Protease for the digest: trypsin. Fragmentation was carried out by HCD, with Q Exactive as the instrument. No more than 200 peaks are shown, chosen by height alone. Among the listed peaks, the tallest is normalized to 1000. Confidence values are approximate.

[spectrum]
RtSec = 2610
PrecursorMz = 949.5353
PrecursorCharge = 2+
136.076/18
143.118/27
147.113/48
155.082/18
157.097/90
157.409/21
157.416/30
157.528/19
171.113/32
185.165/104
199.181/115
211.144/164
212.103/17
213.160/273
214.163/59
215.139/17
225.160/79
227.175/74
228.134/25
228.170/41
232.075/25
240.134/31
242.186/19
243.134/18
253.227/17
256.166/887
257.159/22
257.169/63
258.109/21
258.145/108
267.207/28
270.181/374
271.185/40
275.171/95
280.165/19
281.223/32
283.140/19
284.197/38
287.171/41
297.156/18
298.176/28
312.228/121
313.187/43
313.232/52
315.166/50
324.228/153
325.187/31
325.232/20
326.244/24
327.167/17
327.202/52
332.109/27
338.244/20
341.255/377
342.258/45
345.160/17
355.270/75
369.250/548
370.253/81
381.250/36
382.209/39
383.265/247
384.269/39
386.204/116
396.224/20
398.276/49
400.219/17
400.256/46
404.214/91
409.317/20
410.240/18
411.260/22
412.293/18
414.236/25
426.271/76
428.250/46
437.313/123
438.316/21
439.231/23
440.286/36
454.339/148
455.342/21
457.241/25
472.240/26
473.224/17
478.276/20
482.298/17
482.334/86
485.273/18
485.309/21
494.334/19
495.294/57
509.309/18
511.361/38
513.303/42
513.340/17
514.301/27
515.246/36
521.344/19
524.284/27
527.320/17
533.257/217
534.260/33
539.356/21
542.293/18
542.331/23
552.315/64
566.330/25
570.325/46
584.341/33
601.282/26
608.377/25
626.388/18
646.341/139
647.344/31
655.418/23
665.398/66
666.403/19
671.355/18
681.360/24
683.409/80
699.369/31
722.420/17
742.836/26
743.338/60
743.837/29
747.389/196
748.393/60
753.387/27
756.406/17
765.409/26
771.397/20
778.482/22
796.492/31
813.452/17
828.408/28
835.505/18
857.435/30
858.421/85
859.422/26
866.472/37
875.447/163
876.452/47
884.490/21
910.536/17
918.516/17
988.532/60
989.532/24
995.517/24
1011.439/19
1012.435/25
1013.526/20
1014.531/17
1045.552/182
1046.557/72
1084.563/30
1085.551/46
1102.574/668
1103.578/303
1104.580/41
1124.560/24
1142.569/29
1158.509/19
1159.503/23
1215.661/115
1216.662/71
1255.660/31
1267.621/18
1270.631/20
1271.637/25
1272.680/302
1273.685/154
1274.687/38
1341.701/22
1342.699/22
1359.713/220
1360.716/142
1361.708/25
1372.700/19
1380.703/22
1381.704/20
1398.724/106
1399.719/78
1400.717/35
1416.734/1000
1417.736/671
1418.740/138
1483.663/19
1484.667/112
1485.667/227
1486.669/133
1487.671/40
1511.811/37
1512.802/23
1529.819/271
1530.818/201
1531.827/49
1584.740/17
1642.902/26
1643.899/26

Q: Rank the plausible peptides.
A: VGVIIGSGIGGIQTLEEQK (confident, 99%)

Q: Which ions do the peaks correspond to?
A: y(14) 1416.734, b(3) 256.166, y(14) M+1 1417.736, y(10) 1102.574, b(4) 369.250, a(4) 341.255, internal GVI 270.181, y(10) M+1 1103.578, y(12) 1272.680, internal VI 213.160, y(15) 1529.819, internal GVII 383.265, y(13) 1359.713, y(4) 533.257, y(15) M+1 1530.818, y(6) 747.389, y(9) 1045.552, y(7) 875.447, y(12) M+1 1273.685, a(5) 454.339, y(13) M+1 1360.716, y(5) 646.341, y(14) M+2 1418.740, y(3)-H2O 386.204, y(11) 1215.661, internal II-CO 199.181, y(2)-NH3 258.145, y(14)-H2O 1398.724, internal VI-CO 185.165, y(2) 275.171, y(3) 404.214, b(2) 157.097, b(5) 482.334, y(7)-NH3 858.421, b(4) M+1 370.253, b(8) 683.409, y(14)-H2O M+1 1399.719, internal II 227.175, y(9) M+1 1046.557, y(11) M+1 1216.662, b(8)-H2O 665.398, b(3) M+1 257.169, y(6) M+1 748.393, y(8) 988.532, internal VI M+1 214.163, internal IGSG 315.166, y(15) M+2 1531.827, y(1) 147.113, y(7) M+1 876.452, y(10)-NH3 1085.551, a(4) M+1 342.258, y(10) M+2 1104.580, a(3) 228.170, internal GVI M+1 271.185, internal GVII M+1 384.269, y(12) M+2 1274.687, internal IIG 284.197, a(6) 511.361, y(15)-H2O 1511.811, y(4)-H2O 515.246, y(14)-H2O M+2 1400.717, y(4) M+1 534.260, internal IG 171.113, y(5) M+1 647.344, y(12)-NH3 1255.660, b(9) 796.492, y(10)-H2O 1084.563, y(7)-H2O 857.435, internal IG-CO 143.118, y(16) 1642.902, y(7)-NH3 M+1 859.422, y(15)++ 765.409, internal QTLE 472.240, y(16) M+1 1643.899, y(13) M+2 1361.708, internal GIG 228.134, b(7)-H2O 608.377, internal VII 326.244, y(8) M+1 989.532, y(15)-H2O M+1 1512.802, a(8) 655.418, y(13)-H2O M+1 1342.699, y(2)-H2O 257.159, y(13)-H2O 1341.701, b(9)-H2O 778.482, b(6) 539.356, internal EQ 258.109, a(5) M+1 455.342, b(6)-H2O 521.344, b(8)-H2O M+1 666.403, b(7) 626.388, internal LE 243.134, b(10)-H2O 835.505, y(13)-H2O++ 671.355, b(11) 910.536, y(15)-H2O++ 756.406, internal TLEE 473.224, internal GIQT 400.219, internal TL 215.139

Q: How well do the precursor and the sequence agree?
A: That is an error of +2.1 ppm, since the calculated m/z is 949.5333.

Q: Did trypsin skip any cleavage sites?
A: No missed sites.

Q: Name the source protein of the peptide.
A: 3-oxoacyl-[acyl-carrier-protein] synthase 2 (fabF, L7VRH8, Thermoclostridium stercorarium), residues 100 to 118.

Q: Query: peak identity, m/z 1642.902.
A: Peak m/z 1642.902 -> y(16): the last 16 residues (IIGSGIGGIQTLEEQK), charge 1+.